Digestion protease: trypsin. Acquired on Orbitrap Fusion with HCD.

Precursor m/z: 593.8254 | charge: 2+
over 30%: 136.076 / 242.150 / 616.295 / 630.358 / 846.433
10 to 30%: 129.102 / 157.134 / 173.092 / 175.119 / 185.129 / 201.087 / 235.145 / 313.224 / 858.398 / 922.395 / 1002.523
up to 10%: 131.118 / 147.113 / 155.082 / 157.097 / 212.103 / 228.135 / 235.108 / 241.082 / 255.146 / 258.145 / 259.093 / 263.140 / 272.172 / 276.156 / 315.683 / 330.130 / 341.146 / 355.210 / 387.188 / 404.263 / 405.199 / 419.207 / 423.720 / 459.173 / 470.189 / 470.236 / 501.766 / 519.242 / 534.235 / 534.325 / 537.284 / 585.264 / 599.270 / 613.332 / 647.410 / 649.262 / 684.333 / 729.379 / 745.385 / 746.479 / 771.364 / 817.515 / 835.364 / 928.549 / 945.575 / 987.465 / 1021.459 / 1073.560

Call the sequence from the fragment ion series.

The precursor m/z of 593.8254 at charge 2+ translates to a neutral mass of 1185.636 Da.

y ladder from the C-terminus, baseline water + proton = 19.018:
y1 175.119: +156.101 = R
y3 404.263: +229.144 = a gap that fits K + T (order open)
y5 630.358: +226.095 = a gap that fits E + P (order open)
y6 745.385: +115.027 = D
y7 846.433: +101.048 = T
y? 1002.523: +156.090 = a gap that fits R, or G + V (order open)
y? 1073.560: +71.037 = A
The last y ion falls 113.08 short of MH+, which corresponds to L/I

From a start of one proton (1.007), the b ions read from the N-terminal end:
b2 185.129: +184.122 = a gap that fits A + L/I (order open)
b3 242.150: +57.021 = G

The complement of y 846.433 lies 99.07 from b 242.150: V

Putting the steps together: LAGVTD[226.095][229.144]R. This is not a full sequence. L stands for leucine or isoleucine, which have the same mass.

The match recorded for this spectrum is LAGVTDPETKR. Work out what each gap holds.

Gap 226.095 -> PE (226.095)
Gap 229.144 -> TK (229.143)
Peptide mass: 1185.635 Da (calculated).

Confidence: very strong, 99%
Peaks accounted for: 129.102 = int(GV-CO); 157.097 = int(GV); 157.134 = a(2); 175.119 = y(1); 185.129 = b(2); 228.135 = int(AGV); 242.150 = b(3); 258.145 = int(GVT); 315.683 = y(5)²⁺; 404.263 = y(3); 423.720 = y(7)²⁺; 501.766 = y(9)²⁺; 537.284 = y(10)²⁺; 613.332 = y(5)-NH3; 630.358 = y(5); 745.385 = y(6); 846.433 = y(7); 1002.523 = y(9); 1073.560 = y(10)
Probable second peptide in the scan: AEEEIPNEEK (2+), giving 147.113 = y(1); 201.087 = b(2); 276.156 = y(2); 330.130 = b(3); 405.199 = y(3); 459.173 = b(4); 519.242 = y(4); 616.295 = y(5); 729.379 = y(6); 987.465 = y(8)